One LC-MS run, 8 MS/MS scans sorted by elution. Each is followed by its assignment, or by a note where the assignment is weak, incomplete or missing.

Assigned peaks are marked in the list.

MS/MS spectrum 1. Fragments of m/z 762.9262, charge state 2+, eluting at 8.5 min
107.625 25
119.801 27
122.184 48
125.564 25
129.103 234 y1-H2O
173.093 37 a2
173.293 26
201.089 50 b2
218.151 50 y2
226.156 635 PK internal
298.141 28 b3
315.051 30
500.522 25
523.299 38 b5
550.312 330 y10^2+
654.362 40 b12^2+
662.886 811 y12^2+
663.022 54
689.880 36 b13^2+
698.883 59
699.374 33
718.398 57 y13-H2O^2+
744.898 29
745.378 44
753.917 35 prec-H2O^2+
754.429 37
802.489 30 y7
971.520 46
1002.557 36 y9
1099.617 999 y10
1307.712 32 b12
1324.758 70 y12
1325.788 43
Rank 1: AEPKPAEVRESIAK
Match confidence: near certain, 99%
Calculated mass: 1523.8308 Da | Source protein: Beta-defensin antibiotic antimicrobial defensin beta signal defensin bd-32 defb-32 (DEACI_2519, A0A8S0W8J0) | Species: Acididesulfobacillus acetoxydans

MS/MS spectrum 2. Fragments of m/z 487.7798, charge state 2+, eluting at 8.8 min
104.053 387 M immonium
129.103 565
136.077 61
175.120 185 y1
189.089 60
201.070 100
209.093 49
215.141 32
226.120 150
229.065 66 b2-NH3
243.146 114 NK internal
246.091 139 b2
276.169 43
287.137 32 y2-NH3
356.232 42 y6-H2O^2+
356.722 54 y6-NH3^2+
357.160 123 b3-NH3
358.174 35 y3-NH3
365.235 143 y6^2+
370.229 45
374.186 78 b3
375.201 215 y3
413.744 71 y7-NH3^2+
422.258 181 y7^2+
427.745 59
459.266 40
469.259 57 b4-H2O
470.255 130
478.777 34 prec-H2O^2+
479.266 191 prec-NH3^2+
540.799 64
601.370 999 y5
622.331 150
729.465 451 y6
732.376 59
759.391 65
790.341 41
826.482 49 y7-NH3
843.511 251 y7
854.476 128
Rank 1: MNKILAER
Match confidence: near certain, 98%
Calculated mass: 973.5379 Da | Source protein: ATP-dependent Clp protease proteolytic subunit (clpP, A0A8S0WKV6) | Position in protein: 154-161 | Species: Acididesulfobacillus acetoxydans

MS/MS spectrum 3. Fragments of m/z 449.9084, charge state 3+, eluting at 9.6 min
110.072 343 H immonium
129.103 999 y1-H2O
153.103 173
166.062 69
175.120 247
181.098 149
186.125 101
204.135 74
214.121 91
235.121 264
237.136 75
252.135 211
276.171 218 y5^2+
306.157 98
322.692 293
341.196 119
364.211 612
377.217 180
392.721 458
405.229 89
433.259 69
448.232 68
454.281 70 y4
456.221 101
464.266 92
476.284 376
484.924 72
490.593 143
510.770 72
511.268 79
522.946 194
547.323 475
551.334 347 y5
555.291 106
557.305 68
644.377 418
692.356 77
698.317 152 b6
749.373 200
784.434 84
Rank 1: MIHQMGVPAHVK
Match confidence: very likely, 90%
Calculated mass: 1346.6951 Da | Source protein: Stage 0 sporulation protein A homolog (DEACI_2527, A0A8S0Y3I4) | Position in protein: 167-178 | Species: Acididesulfobacillus acetoxydans
Probable second peptide in the scan: TKPHVNVGTIGHVDHGK (4+), giving y2 204.135, y3 341.196, y4 456.221, y5 555.291, y7 749.373

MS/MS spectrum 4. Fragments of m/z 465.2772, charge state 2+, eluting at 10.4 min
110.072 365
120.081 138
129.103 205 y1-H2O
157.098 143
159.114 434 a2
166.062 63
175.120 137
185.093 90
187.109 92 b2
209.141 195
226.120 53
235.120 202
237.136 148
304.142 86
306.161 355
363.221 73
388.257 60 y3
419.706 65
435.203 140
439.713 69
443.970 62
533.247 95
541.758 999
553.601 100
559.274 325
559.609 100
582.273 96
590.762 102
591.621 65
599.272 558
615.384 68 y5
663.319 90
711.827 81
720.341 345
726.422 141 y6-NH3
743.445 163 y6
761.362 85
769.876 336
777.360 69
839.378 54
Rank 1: SVQQVLQK
Match confidence: very likely, 90%
Calculated mass: 928.5342 Da | Source protein: ATP synthase subunit beta (atpD, A0A8S0XAE2) | Position in protein: 363-370 | Species: Acididesulfobacillus acetoxydans

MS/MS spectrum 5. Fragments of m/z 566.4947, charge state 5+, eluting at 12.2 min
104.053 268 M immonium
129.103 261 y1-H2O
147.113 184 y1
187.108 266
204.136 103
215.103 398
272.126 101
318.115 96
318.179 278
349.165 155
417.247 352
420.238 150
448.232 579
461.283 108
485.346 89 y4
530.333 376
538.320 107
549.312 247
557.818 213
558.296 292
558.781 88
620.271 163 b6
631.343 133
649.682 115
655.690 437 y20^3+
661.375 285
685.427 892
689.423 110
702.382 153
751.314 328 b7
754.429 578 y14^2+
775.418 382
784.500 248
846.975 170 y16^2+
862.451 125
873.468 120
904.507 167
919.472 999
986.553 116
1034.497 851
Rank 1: SM(+15.99)ITGNMIGGSAGQPPKKDEAAGEPLKK
Match confidence: likely, 75%
Runners-up: SMITGNM(+15.99)IGGSAGQPPKKDEAAGEPLKK (long shot, 15%)
Probable second peptide in the scan: VDGSNMIVNGK (2+), giving y2 204.136, b2 215.103, b3 272.126, y3 318.179, y4 417.247, y5 530.333, y6 661.375, y7 775.418, y8 862.451, y9 919.472, y10 1034.497

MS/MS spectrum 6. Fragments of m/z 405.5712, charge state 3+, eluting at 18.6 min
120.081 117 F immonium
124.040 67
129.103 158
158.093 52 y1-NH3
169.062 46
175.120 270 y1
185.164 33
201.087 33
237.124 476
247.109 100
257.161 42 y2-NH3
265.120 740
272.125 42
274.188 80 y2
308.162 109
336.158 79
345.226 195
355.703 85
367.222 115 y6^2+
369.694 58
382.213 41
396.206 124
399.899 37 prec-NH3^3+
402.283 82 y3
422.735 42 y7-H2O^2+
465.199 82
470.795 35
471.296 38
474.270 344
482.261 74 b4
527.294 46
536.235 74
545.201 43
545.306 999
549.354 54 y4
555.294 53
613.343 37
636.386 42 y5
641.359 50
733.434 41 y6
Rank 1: (-17.03)-QLKEPSFKVR
Match confidence: near certain, 99%
Calculated mass: 1213.6819 Da | Source protein: Small ribosomal subunit protein uS14 (rpsZ, A0A8S0WLR8) | Position in protein: 10-19 | Species: Acididesulfobacillus acetoxydans

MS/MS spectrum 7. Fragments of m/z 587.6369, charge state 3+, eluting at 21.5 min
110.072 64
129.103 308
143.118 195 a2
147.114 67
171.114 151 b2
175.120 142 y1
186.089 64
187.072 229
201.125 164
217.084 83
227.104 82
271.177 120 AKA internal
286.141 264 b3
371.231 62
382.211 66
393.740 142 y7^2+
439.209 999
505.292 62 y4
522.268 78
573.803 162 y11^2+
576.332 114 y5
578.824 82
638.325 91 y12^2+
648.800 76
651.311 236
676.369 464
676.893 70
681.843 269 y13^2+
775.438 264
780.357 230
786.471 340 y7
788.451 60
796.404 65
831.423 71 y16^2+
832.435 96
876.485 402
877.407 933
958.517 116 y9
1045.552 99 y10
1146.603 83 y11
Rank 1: VADISETSGDPLAKAMR
Match confidence: near certain, 99%
Calculated mass: 1759.8774 Da | Source protein: Dinucleotide-utilizing enzyme possibly involved in molybdopterin or thiamin biosynthesis (DEACI_2556, A0A8S0XC64) | Position in protein: 158-174 | Species: Acididesulfobacillus acetoxydans
Probable second peptide in the scan: AGGLTVSEALTR (2+), giving b3 186.089, y6 676.369, y7 775.438, y8 876.485

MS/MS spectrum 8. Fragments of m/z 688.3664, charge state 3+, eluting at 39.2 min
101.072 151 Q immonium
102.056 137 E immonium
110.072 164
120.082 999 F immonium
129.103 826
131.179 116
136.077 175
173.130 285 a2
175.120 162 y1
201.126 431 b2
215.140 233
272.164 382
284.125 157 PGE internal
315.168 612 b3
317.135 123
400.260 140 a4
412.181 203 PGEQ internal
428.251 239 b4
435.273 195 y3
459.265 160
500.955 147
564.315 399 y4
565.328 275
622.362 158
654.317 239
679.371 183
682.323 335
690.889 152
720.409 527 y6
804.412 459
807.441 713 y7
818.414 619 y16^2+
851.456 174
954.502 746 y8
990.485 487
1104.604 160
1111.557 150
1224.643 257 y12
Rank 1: SLNIPGEQGGGVFSGVEFLR
Match confidence: very likely, 90%
Calculated mass: 2062.0484 Da | Source protein: Dihydroprymidine dehydrogenase domain II, 4Fe-4S cluster (DEACI_4127, A0A8S0WRH5) | Position in protein: 350-369 | Species: Acididesulfobacillus acetoxydans

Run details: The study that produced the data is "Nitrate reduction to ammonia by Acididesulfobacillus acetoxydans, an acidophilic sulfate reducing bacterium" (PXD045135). Sample origin: Acididesulfobacillus acetoxydans. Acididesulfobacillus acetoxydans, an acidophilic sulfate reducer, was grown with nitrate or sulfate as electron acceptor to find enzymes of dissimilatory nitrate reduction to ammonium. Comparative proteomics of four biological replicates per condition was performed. Experimental condition: strain: DSM 29876; material: cells; medium: anoxic basal medium with glycerol and yeast extract; time: mid-exponential phase; treatment: sulfate as electron acceptor (20 mM sulfate). Protease used: trypsin. Mass spectrometer Orbitrap Exploris 480, fragmentation HCD.